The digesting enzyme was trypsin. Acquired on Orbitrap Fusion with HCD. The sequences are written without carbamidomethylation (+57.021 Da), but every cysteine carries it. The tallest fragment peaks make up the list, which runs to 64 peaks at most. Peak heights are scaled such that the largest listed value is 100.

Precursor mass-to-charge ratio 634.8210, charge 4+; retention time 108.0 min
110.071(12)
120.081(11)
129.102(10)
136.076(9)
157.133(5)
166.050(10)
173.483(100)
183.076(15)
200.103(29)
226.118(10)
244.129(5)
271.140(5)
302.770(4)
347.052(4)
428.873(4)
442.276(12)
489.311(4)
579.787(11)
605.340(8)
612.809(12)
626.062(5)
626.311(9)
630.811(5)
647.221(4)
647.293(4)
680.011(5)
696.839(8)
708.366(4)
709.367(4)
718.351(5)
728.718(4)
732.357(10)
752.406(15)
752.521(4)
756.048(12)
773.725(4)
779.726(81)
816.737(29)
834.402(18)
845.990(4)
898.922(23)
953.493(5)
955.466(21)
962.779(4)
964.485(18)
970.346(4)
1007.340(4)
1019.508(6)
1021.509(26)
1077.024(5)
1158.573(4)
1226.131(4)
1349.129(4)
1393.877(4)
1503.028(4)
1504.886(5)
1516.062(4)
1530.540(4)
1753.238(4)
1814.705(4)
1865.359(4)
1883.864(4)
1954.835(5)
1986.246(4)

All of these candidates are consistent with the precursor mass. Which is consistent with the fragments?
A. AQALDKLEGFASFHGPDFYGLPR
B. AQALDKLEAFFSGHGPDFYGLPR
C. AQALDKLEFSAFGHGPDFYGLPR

A; AQALDKLEGFASFHGPDFYGLPR.

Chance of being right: 99%
Fragment annotation: 110.071 H immonium, 120.081 F immonium, 136.076 Y immonium, 183.076 b2-NH3, 200.103 b2, 244.129 int. DK, 271.140 b3, 442.276 y4, 579.787 y10^2, 605.340 y5, 680.011 y18^3, 696.839 y12^2, 718.351 y19^3, 732.357 y13^2, 752.406 y6, 756.048 y20^3, 779.726 y21^3, 834.402 y15^2, 898.922 y16^2, 955.466 y17^2, 964.485 y8, 1019.508 y18^2, 1021.509 y9, 1077.024 y19^2, 1158.573 y10